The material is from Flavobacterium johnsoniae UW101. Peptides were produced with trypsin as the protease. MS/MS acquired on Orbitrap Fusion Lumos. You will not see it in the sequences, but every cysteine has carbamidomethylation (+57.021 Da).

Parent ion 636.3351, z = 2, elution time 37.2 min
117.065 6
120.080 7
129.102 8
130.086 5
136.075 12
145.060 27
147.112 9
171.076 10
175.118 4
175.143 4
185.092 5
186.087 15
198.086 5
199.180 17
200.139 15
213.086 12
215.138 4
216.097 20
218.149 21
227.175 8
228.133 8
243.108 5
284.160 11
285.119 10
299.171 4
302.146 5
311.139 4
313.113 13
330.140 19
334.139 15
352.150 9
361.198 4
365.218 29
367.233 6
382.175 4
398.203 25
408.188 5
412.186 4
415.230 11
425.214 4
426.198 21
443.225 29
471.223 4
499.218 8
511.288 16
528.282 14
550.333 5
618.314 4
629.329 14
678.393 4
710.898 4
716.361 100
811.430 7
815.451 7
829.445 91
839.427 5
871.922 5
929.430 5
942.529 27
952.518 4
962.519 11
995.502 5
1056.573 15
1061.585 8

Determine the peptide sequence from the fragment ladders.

Precursor m/z = 636.3351, charge = 2+, neutral mass = 1270.656 Da.

y series read C-terminus first; origin at water plus a proton (19.018):
y1 147.112: +128.094 = K
y2 218.149: +71.037 = A
y3 365.218: +147.069 = F
y4 528.282: +163.064 = Y
y5 629.329: +101.047 = T
y6 716.361: +87.032 = S
y7 829.445: +113.084 = L/I
y8 942.529: +113.084 = L/I
y9 1056.573: +114.044 = N
What remains between the final y ion and the whole peptide (MH+)? 215.09 = a gap consistent with N + T, or Q + S

b ions in order from the N-terminus, measured from a proton (1.007):
b2 145.060: +144.053 = a gap consistent with G + S
b3 216.097: +71.037 = A
b4 330.140: +114.043 = N
b5 443.225: +113.085 = L/I

Sequence with mass gaps: [gap 144.053]ANLLSTYFAK. Each L may be isoleucine.

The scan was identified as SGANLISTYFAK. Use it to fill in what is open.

Gap 144.053 -> SG (144.053)
The peptide's calculated mass is 1270.656 Da.

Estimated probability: 0.99
Peak assignments:
a2 117.065
Imm-F 120.080
y1-H2O 129.102
y1-NH3 130.086
Imm-Y 136.075
b2 145.060
y1 147.112
int AN 186.087
b3-H2O 198.086
int LI-CO 199.180
y2-H2O 200.139
b3 216.097
y2 218.149
int LI 227.175
int NL 228.133
int GAN 243.108
int ANL 299.171
a4 302.146
int YF 311.139
b4-NH3 313.113
b4 330.140
int STY-H2O 334.139
int STY 352.150
y3 365.218
int YFA 382.175
int TYF 412.186
y7(2+) 415.230
b5-H2O 425.214
b5-NH3 426.198
b5 443.225
int STYF 499.218
y4 528.282
y5 629.329
y6 716.361
y7-H2O 811.430
y7 829.445
y8 942.529
y9 1056.573